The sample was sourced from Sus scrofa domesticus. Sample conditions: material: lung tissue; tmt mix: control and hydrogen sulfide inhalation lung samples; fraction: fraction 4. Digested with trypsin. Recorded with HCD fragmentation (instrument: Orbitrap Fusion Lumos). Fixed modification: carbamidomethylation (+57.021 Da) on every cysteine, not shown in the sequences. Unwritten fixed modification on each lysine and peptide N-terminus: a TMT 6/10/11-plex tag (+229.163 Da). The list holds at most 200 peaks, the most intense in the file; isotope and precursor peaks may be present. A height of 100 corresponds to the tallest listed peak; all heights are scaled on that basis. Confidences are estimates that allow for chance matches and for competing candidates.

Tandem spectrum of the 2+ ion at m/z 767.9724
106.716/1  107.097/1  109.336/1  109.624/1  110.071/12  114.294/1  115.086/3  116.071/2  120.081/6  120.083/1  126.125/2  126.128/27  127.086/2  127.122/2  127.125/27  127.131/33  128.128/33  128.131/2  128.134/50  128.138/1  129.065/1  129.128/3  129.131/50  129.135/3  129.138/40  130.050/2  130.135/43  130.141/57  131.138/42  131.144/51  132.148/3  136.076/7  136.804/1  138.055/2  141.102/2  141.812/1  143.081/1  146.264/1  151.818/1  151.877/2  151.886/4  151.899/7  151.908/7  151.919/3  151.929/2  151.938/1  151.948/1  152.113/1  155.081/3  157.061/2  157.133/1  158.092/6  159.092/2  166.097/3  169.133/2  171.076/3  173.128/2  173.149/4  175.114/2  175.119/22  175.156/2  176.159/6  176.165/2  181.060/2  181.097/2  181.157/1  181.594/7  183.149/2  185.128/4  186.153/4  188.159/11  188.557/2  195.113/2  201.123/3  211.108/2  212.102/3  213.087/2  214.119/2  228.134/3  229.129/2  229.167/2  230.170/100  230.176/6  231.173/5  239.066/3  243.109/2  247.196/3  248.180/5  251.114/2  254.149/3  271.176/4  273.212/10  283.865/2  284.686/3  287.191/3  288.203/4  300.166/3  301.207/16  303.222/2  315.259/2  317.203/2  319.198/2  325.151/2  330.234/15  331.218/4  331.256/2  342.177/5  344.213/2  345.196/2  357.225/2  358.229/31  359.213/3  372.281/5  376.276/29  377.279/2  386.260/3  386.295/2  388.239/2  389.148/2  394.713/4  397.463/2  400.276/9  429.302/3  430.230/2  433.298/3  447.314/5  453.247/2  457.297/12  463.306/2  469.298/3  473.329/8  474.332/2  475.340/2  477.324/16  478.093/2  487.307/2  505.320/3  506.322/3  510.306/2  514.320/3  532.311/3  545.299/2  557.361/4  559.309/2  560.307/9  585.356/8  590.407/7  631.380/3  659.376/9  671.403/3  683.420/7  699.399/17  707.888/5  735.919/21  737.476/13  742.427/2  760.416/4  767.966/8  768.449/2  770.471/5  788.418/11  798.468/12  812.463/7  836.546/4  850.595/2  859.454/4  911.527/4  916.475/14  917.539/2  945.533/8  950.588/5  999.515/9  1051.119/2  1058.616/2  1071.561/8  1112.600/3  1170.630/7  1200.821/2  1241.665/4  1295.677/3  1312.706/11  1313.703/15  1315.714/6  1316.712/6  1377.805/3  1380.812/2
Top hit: QVQNVFITK [0.99]
Mods: only the fixed ones
Molecular formula: C65[13C]8H121N15[15N]2O18
Monoisotopic mass: 1533.9285 Da
Precursor mass error: +1.2 ppm
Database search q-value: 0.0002
Fragment ions: 230.170 intact tag; 130.141 reporter ion; 131.144 reporter ion; 129.131 reporter ion; 128.134 reporter ion; 130.135 reporter ion; 131.138 reporter ion; 129.138 reporter ion; 128.128 reporter ion; 127.131 reporter ion; 358.229 b1; 376.276 y1; 126.128 reporter ion; 127.125 reporter ion; 699.399 b4; 477.324 y2; 330.234 a1; 737.476 y4; 798.468 b5; 457.297 b2; 585.356 b3; 945.533 b6; 590.407 y3; 120.081 imm(F); 770.471 a5; 231.173 intact tag iso1; 342.177 VQN internal; 950.588 y6; 836.546 y5; 557.361 a3; 429.302 a2; 132.148 reporter ion iso1; 129.135 reporter ion; 129.128 reporter ion; 671.403 a4; 917.539 a6; 1058.616 b7; 377.279 y1 iso1; 126.125 reporter ion; 127.122 reporter ion; 128.131 reporter ion; 128.138 reporter ion